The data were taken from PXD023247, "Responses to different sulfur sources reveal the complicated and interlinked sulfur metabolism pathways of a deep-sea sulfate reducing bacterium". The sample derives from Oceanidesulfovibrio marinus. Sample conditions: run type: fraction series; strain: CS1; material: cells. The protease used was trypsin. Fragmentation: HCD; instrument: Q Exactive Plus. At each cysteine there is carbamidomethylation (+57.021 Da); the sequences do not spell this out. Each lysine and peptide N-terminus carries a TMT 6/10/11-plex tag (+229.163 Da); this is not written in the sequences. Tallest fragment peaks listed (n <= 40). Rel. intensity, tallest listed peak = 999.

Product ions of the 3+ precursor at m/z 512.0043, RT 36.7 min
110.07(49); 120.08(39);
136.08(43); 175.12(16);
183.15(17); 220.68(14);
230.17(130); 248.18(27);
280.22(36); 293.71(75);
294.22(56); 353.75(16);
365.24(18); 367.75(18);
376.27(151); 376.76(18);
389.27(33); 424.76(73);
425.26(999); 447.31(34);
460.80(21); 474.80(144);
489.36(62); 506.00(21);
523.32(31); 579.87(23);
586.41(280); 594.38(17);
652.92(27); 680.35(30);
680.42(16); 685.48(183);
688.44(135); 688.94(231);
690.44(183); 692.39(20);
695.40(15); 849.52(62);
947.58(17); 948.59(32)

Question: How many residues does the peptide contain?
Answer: Its length is 7 residues.

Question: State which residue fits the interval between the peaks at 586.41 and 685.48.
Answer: The step is 99.07; valine (V) has residue mass 99.07 and matches it.

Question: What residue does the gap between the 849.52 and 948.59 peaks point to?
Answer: The gap equals 99.07 and corresponds to valine (V), which has a residue mass of 99.07.

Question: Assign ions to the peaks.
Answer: b3++ 425.26, y3+ 586.41, y4+ 685.48, y1+ 376.27, b4++ 474.80, intact tag 230.17, y3++ 293.71, y2+ 489.36, b3+ 849.52, b1++ 294.22, immonium F 120.08, b4+ 948.59, b5++ 523.32, b6++ 579.87, parent-H2O+++ 506.00, b2++ 367.75, y6+ 947.58

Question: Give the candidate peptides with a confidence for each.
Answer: KFDVPLK
Probability correct: 0.99
Next best: none close

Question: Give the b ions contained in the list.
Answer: b1, b2, b3, b4, b5 and b6.

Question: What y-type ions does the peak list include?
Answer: y1, y2, y3, y4 and y6.

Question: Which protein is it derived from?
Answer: 4-hydroxythreonine-4-phosphate dehydrogenase (E8L03_03245, A0ABX6NBN6), residues 52 to 58; number of other genes with the same peptide: 1.

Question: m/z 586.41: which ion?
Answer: The ion y3+ accounts for m/z 586.41: the last 3 residues (PLK), charge 1+.